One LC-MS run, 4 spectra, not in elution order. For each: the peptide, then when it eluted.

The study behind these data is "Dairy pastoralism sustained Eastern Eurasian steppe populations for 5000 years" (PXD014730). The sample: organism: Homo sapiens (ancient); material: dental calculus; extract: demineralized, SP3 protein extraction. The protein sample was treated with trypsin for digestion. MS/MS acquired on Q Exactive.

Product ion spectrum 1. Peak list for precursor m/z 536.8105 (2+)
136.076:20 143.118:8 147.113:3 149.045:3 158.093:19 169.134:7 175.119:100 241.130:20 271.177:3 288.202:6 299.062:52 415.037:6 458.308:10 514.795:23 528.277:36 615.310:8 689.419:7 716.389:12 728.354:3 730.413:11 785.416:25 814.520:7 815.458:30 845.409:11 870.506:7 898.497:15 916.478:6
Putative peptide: TRVEQ(deam)VALR
Confidence in the match: very high
Assigned peaks: y1 (175.119), y7 (815.458), b7 (785.416), b2-NH3 (241.130), y1-NH3 (158.093), b8 (898.497), y6 (716.389), y4 (458.308), b5 (615.310), a8 (870.506), y2 (288.202), y2-NH3 (271.177)
Retention time: 32.9 min

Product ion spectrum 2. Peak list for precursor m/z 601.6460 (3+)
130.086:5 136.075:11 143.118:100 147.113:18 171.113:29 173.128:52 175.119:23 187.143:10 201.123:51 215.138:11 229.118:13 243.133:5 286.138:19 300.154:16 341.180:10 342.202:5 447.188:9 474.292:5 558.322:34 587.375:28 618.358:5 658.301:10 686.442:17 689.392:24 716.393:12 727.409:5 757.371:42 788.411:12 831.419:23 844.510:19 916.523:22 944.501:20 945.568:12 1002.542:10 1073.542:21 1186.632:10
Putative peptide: AVDLAM(ox)IELDGTPN(deam)KAK
Confidence in the match: high
Assigned peaks: a2 (143.118), y2-NH3 (201.123), y5 (558.322), b2 (171.113), y8 (831.419), y10 (1073.542), y9 (944.501), b3 (286.138), y1 (147.113), internal DLA (300.154), internal DL (229.118), y7 (716.393), internal IE-CO (215.138), y11 (1186.632), internal PN(deam)K (341.180), internal DLAM(ox) (447.188), y1-NH3 (130.086), internal IE (243.133)
Retention time: 58.6 min

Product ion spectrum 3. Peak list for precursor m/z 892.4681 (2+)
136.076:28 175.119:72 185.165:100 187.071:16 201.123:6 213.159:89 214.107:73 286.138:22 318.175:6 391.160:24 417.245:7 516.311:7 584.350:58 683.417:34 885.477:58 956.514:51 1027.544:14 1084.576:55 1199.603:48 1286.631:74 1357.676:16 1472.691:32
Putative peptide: IVVDASN(deam)GAASN(deam)VGPAALR
Confidence in the match: very high
Assigned peaks: a2 (185.165), b2 (213.159), y14 (1286.631), y1 (175.119), y9 (885.477), y6 (584.350), y12 (1084.576), y10 (956.514), y13 (1199.603), y7 (683.417), y16 (1472.691), internal VDA (286.138), internal DA (187.071), y15 (1357.676), y11 (1027.544)
Retention time: 54.9 min

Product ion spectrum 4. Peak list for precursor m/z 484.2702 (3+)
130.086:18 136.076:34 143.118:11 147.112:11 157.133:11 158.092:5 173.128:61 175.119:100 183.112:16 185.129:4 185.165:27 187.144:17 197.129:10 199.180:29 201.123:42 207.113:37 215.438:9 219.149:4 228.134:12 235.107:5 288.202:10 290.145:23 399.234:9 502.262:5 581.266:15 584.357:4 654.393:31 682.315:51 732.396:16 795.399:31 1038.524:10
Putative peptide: VTVLDKLTYAGN(deam)R
Confidence in the match: very high
Assigned peaks: y1 (175.119), a2 (173.128), y6 (682.315), b2 (201.123), internal YA-CO (207.113), imm. Y (136.076), y7 (795.399), y2 (290.145), b2-H2O (183.112), y5 (581.266), y9 (1038.524), y1-NH3 (158.092), internal YA (235.107)
Retention time: 56.0 min